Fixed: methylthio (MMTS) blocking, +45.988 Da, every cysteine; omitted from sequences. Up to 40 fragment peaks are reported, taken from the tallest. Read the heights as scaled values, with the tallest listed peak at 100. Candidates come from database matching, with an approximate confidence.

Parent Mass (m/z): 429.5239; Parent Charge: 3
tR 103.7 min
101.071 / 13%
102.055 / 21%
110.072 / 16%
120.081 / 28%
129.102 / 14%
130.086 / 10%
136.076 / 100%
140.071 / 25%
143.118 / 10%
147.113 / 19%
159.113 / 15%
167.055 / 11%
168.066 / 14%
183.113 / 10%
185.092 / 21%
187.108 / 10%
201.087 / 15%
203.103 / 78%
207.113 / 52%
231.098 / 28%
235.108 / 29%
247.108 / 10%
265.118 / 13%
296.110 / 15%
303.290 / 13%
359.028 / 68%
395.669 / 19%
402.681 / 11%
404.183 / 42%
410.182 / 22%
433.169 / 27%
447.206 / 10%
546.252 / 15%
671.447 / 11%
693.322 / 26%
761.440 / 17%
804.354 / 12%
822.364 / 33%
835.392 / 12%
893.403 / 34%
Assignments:
102.055 immonium E
110.072 immonium H
120.081 immonium F
129.102 y1-H2O
130.086 y1-NH3
136.076 immonium Y
147.113 y1
201.087 internal AE
203.103 a2
207.113 internal YA-CO
231.098 b2
235.108 internal YA
265.118 y4-NH3++
296.110 y2
402.681 y6-H2O++
433.169 y3
447.206 y7++
546.252 y4
693.322 y5
804.354 y6-H2O
822.364 y6
893.403 y7
Assignment: TEYAEFLHCK
Match confidence: 99%
Theoretical neutral mass: 1285.5471 Da | Share of listed intensity explained: 64% | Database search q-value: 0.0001 | Order taken from the database: T1-E2

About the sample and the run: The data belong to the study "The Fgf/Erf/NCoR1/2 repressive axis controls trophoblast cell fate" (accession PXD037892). Organism: Mus musculus. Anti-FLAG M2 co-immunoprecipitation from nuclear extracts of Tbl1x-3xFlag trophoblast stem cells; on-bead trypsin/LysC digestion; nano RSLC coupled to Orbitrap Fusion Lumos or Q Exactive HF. Protease used: trypsin. Fragmented using HCD.